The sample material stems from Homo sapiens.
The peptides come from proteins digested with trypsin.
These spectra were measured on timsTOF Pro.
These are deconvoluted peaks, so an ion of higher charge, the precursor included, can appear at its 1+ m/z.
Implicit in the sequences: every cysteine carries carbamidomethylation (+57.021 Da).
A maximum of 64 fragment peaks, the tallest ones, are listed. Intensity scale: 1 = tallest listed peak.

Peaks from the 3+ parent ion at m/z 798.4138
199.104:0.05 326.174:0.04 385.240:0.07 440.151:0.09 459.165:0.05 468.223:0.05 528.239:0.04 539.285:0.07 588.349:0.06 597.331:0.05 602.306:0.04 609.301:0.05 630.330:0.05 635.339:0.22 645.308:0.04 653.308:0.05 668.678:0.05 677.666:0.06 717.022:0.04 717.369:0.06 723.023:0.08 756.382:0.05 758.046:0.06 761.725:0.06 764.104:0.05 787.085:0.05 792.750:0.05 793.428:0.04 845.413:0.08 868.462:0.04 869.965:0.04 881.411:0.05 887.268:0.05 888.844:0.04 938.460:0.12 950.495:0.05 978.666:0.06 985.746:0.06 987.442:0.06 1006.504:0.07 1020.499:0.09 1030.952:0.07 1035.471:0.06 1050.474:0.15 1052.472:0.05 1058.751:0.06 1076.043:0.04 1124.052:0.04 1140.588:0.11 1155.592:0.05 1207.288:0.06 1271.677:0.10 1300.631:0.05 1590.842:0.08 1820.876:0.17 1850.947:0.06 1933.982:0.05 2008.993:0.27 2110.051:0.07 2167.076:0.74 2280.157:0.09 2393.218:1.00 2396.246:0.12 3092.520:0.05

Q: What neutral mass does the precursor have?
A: First m/z − 1.00728, then × 3: 2392.220 Da.

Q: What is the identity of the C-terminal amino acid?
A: K, lysine.

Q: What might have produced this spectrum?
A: LLGTSADVDIHHLASLDPEVYK
Confidence: 0.99
Other candidates: none

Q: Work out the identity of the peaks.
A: 635.339 = y(5); 950.495 = y(8) +SLD; 1271.677 = y(11) +HLA; 868.462 = y(15)++; 1850.947 = y(16) +D; 2008.993 = y(18) +SA; 2110.051 = y(19) +T; 2167.076 = y(20) +G; 2280.157 = y(21) +L; 1140.588 = y(21)++; 385.240 = b(4); 630.330 = b(12)++; 1124.052 = b(21)++; 792.750 = precursor-NH3+++; 326.174 = internal-LDP

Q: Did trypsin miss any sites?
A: None present.

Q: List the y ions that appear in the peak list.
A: y5, y8, y11, y15, y16, y18, y19, y20 and y21.

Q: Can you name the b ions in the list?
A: b4, b12 and b21.

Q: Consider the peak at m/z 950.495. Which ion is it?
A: That peak, m/z 950.495, is y(8): the last 8 residues (SLDPEVYK), charge 1+.